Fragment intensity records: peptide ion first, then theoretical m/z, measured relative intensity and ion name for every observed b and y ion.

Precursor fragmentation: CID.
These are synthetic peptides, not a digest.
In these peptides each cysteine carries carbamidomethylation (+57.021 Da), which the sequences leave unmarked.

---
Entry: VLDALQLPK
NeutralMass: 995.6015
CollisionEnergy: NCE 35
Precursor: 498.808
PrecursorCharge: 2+
msms:
  147.113: 36  # y1
  213.160: 303  # b2
  243.158: 36  # y4++
  244.166: 214  # y2
  299.700: 36  # y5++
  328.187: 125  # b3
  335.218: 18  # y6++
  357.250: 214  # y3
  392.732: 54  # y7++
  399.224: 125  # b4
  449.274: 89  # y8++
  485.308: 143  # y4
  512.308: 107  # b5
  598.392: 250  # y5
  640.366: 161  # b6
  669.429: 143  # y6
  753.451: 303  # b7
  784.456: 1000  # y7
  850.503: 125  # b8
  897.540: 36  # y8

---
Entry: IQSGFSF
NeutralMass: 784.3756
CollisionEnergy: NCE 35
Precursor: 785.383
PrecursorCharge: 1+
msms:
  242.150: 60  # b2
  253.118: 80  # y2
  329.182: 70  # b3
  386.203: 40  # b4
  400.187: 40  # y3
  457.208: 30  # y4
  533.272: 610  # b5
  544.240: 1000  # y5
  620.304: 430  # b6
  672.299: 60  # y6

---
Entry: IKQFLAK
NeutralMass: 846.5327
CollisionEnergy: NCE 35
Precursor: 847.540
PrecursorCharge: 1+
msms:
  331.234: 20  # y3
  370.245: 50  # b3
  478.302: 190  # y4
  517.313: 230  # b4
  606.361: 200  # y5
  630.397: 630  # b5
  701.434: 1000  # b6
  734.456: 60  # y6

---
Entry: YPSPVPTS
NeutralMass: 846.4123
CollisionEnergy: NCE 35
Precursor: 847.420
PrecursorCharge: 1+
msms:
  261.123: 40  # b2
  304.150: 450  # y3
  348.155: 70  # b3
  403.219: 30  # y4
  445.208: 20  # b4
  500.271: 260  # y5
  544.277: 1000  # b5
  587.304: 160  # y6
  641.329: 20  # b6
  684.356: 90  # y7
  742.377: 170  # b7

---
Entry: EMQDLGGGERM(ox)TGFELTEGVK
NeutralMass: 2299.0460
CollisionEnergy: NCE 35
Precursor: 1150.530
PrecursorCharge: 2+
msms:
  533.293: 77  # y5
  646.377: 308  # y6
  775.420: 77  # y7
  842.404: 77  # y16++
  898.946: 1000  # y17++
  917.367: 77  # b9
  979.509: 154  # y9
  1027.943: 154  # b19++
  1077.478: 231  # b20++
  1080.557: 154  # y10
  1086.009: 77  # y20++
  1383.694: 77  # y12
  1654.684: 154  # b15
  1997.858: 77  # b18

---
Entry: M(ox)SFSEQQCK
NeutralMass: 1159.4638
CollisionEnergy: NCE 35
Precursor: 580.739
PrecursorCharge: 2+
msms:
  235.075: 350  # b2
  307.143: 200  # y2
  346.655: 10  # y5++
  382.143: 370  # b3
  435.202: 180  # y3
  463.705: 100  # y7++
  469.175: 80  # b4
  563.261: 480  # y4
  598.218: 50  # b5
  692.303: 280  # y5
  726.276: 80  # b6
  779.335: 1000  # y6
  854.335: 80  # b7
  926.404: 580  # y7
  1013.436: 80  # y8
  1014.366: 150  # b8

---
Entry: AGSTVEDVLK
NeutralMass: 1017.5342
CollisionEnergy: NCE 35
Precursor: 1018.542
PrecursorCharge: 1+
msms:
  359.265: 179  # y3
  416.214: 38  # b5
  474.292: 641  # y4
  545.257: 231  # b6
  603.335: 410  # y5
  660.284: 539  # b7
  702.403: 205  # y6
  759.352: 1000  # b8
  803.451: 167  # y7
  872.436: 641  # b9
  890.483: 513  # y8
  947.504: 77  # y9

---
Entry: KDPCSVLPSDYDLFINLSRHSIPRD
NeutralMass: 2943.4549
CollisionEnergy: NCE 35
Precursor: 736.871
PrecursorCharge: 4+
msms:
  244.129: 10  # b2
  387.199: 20  # y3
  400.702: 20  # b7++
  484.257: 30  # y8++
  485.600: 20  # y12+++
  501.213: 10  # b4
  523.295: 30  # y13+++
  540.799: 30  # y9++
  587.315: 20  # y5
  588.245: 30  # b5
  597.821: 110  # y10++
  615.992: 50  # y15+++
  631.790: 10  # b11++
  654.363: 200  # y11++
  687.313: 180  # b6
  689.303: 40  # b12++
  715.696: 1000  # y18+++
  724.374: 20  # y6
  727.897: 110  # y12++
  745.845: 10  # b13++
  753.390: 120  # y19+++
  784.439: 170  # y13++
  786.723: 20  # b20+++
  800.397: 280  # b7
  815.424: 30  # y21+++
  819.379: 30  # b14++
  841.952: 210  # y14++
  853.428: 10  # b22+++
  901.118: 270  # y23+++
  923.484: 130  # y15++
  939.461: 40  # y24+++
  980.997: 110  # y16++
  984.482: 10  # b9
  989.485: 10  # b17++
  1024.513: 140  # y17++
  1073.040: 710  # y18++
  1099.509: 30  # b10
  1129.582: 80  # y19++
  1179.581: 10  # b20++
  1223.097: 20  # b21++
  1377.599: 10  # b12

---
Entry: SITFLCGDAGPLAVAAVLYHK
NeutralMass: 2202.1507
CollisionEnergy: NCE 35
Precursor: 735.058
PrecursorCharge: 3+
msms:
  284.172: 40  # y2
  302.171: 30  # b3
  447.235: 20  # y3
  449.239: 30  # b4
  560.319: 30  # y4
  562.324: 60  # b5
  591.356: 40  # y11++
  619.866: 160  # y12++
  655.385: 80  # y13++
  659.388: 20  # y5
  712.898: 50  # y14++
  722.354: 40  # b6
  741.409: 60  # y15++
  801.462: 50  # y7
  821.424: 1000  # y16++
  877.967: 530  # y17++
  894.403: 10  # b8
  900.530: 50  # y8
  951.501: 260  # y18++
  965.440: 20  # b9
  971.567: 120  # y9
  1002.025: 320  # y19++
  1029.030: 10  # b20++

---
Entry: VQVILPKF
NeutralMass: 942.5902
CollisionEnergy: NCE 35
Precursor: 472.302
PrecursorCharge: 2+
msms:
  166.086: 40  # y1
  228.134: 580  # b2
  294.181: 30  # y2
  327.203: 300  # b3
  389.763: 70  # b7++
  391.234: 320  # y3
  422.768: 70  # y7++
  440.287: 150  # b4
  504.318: 180  # y4
  553.371: 190  # b5
  617.402: 530  # y5
  650.424: 20  # b6
  716.471: 1000  # y6
  778.519: 40  # b7
  844.529: 10  # y7

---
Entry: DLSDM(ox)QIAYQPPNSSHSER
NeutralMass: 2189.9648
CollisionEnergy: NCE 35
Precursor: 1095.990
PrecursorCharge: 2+
msms:
  391.194: 20  # y3
  528.253: 20  # y4
  702.317: 30  # y6
  706.271: 20  # b6
  816.359: 20  # y7
  819.355: 50  # b7
  880.905: 90  # y15++
  890.392: 60  # b8
  913.412: 40  # y8
  938.418: 20  # y16++
  981.934: 20  # y17++
  1008.934: 10  # b18++
  1010.465: 1000  # y9
  1038.476: 60  # y18++
  1053.456: 100  # b9
  1138.524: 130  # y10
  1181.514: 160  # b10
  1301.587: 100  # y11
  1372.624: 130  # y12
  1485.708: 30  # y13

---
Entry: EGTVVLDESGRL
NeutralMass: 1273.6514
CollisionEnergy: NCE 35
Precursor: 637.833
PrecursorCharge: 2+
msms:
  288.203: 60  # y2
  345.224: 90  # y3
  387.187: 60  # b4
  432.257: 170  # y4
  444.743: 20  # y8++
  486.256: 130  # b5
  494.277: 30  # y9++
  544.801: 70  # y10++
  561.299: 200  # y5
  572.286: 390  # b11++
  573.312: 180  # y11++
  599.340: 130  # b6
  676.326: 590  # y6
  714.367: 60  # b7
  789.410: 1000  # y7
  843.409: 50  # b8
  888.479: 540  # y8
  930.441: 50  # b9
  987.547: 100  # y9

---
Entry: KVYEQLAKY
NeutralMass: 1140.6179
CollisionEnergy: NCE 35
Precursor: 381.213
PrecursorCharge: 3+
msms:
  182.081: 210  # y1
  191.110: 30  # y3++
  228.171: 90  # b2
  247.652: 200  # y4++
  260.642: 80  # b4++
  310.176: 220  # y2
  311.682: 160  # y5++
  324.671: 1000  # b5++
  381.213: 20  # y3
  391.234: 130  # b3
  416.732: 80  # b7++
  457.735: 70  # y7++
  480.779: 300  # b8++
  494.297: 990  # y4
  507.269: 10  # y8++
  520.277: 280  # b4
  622.356: 20  # y5
  648.335: 780  # b5
  761.419: 20  # b6
  832.456: 30  # b7